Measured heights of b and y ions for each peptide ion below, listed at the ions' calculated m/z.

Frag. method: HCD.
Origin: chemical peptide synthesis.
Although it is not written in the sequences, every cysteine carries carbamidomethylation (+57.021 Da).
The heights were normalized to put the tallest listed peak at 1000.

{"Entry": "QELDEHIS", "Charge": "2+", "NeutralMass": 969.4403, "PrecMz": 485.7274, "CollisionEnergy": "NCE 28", "peaks": [[600.262, 1000, "y5"], [713.346, 590, "y6"], [485.235, 350, "y4"], [357.177, 330, "y6²⁺"], [356.193, 220, "y3"], [110.071, 190, "imm(H)"], [258.108, 160, "b2"], [752.321, 130, "b6"], [376.664, 120, "b6²⁺"], [219.134, 110, "y2"], [106.050, 80, "y1"], [842.389, 70, "y7"], [433.206, 60, "b7²⁺"]]}

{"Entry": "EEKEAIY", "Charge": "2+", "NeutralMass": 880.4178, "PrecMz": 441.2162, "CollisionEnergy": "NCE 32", "peaks": [[182.081, 1000, "y1"], [587.267, 220, "b5"], [516.230, 60, "b4"], [700.351, 50, "b6"], [295.165, 40, "y2"], [387.187, 40, "b3"], [623.340, 40, "y5"], [259.092, 20, "b2"]]}

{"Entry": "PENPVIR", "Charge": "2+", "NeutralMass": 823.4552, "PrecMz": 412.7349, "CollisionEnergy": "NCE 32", "peaks": [[598.367, 1000, "y5"], [484.324, 850, "y4"], [175.119, 830, "y1"], [727.410, 830, "y6"], [227.103, 460, "b2"], [341.146, 190, "b3"], [387.271, 60, "y3"], [288.203, 50, "y2"], [242.666, 40, "y4²⁺"]]}

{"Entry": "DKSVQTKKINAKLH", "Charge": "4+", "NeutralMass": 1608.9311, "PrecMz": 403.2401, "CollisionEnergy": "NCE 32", "peaks": [[156.077, 1000, "y1"], [456.277, 340, "y12³⁺"], [269.161, 280, "y2"], [526.832, 260, "y9²⁺"], [427.266, 240, "y11³⁺"], [590.862, 220, "y10²⁺"], [412.261, 200, "y7²⁺"], [468.293, 170, "y4"], [244.129, 150, "b2"], [476.309, 150, "y8²⁺"], [695.420, 130, "y6"], [397.256, 120, "y3"], [331.161, 110, "b3"], [430.230, 110, "b4"], [823.515, 100, "y7"], [394.244, 90, "y10³⁺"], [234.650, 50, "y4²⁺"], [348.214, 40, "y6²⁺"], [351.557, 40, "y9³⁺"], [498.975, 40, "y13³⁺"], [291.672, 30, "y5²⁺"], [447.933, 20, "b12³⁺"], [485.628, 20, "b13³⁺"], [514.809, 20, "b9²⁺"], [558.288, 20, "b5"], [640.396, 20, "y11²⁺"], [951.610, 20, "y8"], [199.132, 10, "y3²⁺"]]}

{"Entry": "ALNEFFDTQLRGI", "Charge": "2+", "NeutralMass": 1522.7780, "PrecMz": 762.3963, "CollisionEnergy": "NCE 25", "peaks": [[949.510, 1000, "y8"], [1096.579, 620, "y9"], [802.442, 580, "y7"], [428.214, 340, "b4"], [345.224, 290, "y3"], [687.415, 280, "y6"], [299.171, 270, "b3"], [575.282, 230, "b5"], [458.309, 220, "y4"], [185.128, 200, "b2"], [1225.621, 200, "y10"], [670.336, 190, "y11²⁺"], [586.367, 160, "y5"], [1339.664, 160, "y11"], [668.338, 110, "b11²⁺"], [722.351, 80, "b6"], [837.378, 50, "b7"], [696.849, 40, "b12²⁺"], [726.878, 40, "y12²⁺"], [548.793, 30, "y9²⁺"], [1066.484, 30, "b9"], [1179.568, 30, "b10"], [189.123, 20, "y2"], [613.314, 20, "y10²⁺"], [938.425, 20, "b8"]]}

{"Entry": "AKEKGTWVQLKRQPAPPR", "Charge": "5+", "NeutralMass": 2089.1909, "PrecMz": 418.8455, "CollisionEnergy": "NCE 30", "peaks": [[369.224, 1000, "y3"], [175.119, 310, "y1"], [272.172, 240, "y2"], [595.859, 240, "y10²⁺"], [531.830, 230, "y9²⁺"], [475.288, 180, "y8²⁺"], [492.625, 110, "y12³⁺"], [545.314, 110, "y14³⁺"], [411.241, 80, "y7²⁺"], [430.598, 80, "y11³⁺"], [645.394, 80, "y11²⁺"], [200.139, 60, "b2"], [450.751, 60, "b8²⁺"], [537.314, 60, "y5"], [665.373, 60, "y6"], [185.116, 50, "y3²⁺"], [329.182, 40, "b3"], [440.262, 40, "y4"], [518.635, 40, "b13³⁺"], [514.780, 30, "b9²⁺"], [526.307, 30, "y13³⁺"], [588.013, 30, "y15³⁺"], [257.653, 20, "b5²⁺"], [269.161, 20, "y5²⁺"], [354.889, 20, "y9³⁺"], [397.575, 20, "y10³⁺"], [457.277, 20, "b4"], [475.949, 20, "b12³⁺"], [738.433, 20, "y12²⁺"], [801.425, 20, "b7"], [514.298, 10, "b5"], [574.665, 10, "b15³⁺"], [631.027, 10, "y16³⁺"], [900.494, 10, "b8"]]}